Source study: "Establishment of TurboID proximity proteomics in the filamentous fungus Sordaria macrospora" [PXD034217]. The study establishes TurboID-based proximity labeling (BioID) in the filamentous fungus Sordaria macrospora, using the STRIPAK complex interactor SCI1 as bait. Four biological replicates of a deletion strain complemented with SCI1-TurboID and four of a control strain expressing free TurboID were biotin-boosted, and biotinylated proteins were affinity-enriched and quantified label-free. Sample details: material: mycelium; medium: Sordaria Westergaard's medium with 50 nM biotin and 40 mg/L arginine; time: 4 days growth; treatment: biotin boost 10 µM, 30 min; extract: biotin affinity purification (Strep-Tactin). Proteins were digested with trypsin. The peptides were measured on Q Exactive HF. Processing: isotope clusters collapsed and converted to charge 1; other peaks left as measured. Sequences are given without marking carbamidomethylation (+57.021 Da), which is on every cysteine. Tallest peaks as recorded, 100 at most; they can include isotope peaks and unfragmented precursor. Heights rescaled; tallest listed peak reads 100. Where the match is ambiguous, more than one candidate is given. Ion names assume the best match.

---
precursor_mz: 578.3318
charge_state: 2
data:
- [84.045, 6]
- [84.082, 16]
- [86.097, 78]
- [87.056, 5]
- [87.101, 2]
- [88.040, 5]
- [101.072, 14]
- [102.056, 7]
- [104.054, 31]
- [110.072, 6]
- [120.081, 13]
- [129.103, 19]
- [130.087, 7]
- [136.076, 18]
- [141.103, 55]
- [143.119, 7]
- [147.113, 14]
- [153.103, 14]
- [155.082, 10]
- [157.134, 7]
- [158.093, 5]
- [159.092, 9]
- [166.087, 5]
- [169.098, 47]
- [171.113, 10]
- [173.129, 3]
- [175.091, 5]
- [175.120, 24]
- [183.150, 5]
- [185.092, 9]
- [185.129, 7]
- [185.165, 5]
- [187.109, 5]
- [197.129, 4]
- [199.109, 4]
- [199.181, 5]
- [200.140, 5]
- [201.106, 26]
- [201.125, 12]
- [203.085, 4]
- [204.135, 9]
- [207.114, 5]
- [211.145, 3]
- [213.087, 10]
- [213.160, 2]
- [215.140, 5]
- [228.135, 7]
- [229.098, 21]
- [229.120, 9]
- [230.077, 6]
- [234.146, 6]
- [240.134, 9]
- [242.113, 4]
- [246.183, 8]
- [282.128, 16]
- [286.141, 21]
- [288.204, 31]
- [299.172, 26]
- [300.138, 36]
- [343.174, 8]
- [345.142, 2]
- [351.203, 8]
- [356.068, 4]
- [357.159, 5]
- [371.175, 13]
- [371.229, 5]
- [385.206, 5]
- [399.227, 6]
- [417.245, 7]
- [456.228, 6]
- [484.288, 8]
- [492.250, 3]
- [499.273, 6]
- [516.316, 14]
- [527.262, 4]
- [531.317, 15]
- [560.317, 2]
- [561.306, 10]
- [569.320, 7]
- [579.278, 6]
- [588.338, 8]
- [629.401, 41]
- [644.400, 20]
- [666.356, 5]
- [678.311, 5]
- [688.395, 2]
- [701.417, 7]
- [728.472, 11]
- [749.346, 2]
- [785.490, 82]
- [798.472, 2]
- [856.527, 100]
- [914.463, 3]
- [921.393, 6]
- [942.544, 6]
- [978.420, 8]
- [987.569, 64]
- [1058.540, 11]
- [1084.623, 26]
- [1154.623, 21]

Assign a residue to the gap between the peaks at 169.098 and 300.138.
The spacing comes out at 131.040. That corresponds to methionine (M), residue mass 131.040.

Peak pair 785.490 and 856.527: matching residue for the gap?
The step is 71.037; alanine (A) has residue mass 71.037 and matches it.

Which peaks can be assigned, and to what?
{"175.120": "y1", "288.204": "y2", "417.245": "y3", "516.316": "y4", "629.401": "y5", "728.472": "y6", "785.490": "y7", "856.527": "y8", "987.569": "y9", "1084.623": "y10", "169.098": "b2", "300.138": "b3", "371.175": "b4", "527.262": "b6", "158.093": "y1-NH3", "282.128": "b3-H2O", "141.103": "a2", "499.273": "a6", "175.091": "int MA-CO", "185.165": "int VL-CO", "201.125": "int VE-CO", "203.085": "int MA", "213.160": "int VL", "228.135": "int AGV", "229.120": "int VE", "357.159": "int PMAG", "456.228": "int PMAGV", "84.045": "Imm-E-H2O", "86.097": "Imm-L/I", "102.056": "Imm-E", "104.054": "Imm-M", "87.101": "Imm-L/I M+1"}

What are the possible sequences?
APMAGVLVELR
Match confidence: 99%

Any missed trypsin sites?
Zero.

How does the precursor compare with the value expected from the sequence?
Calculated m/z: 578.3314; error: +0.8 ppm.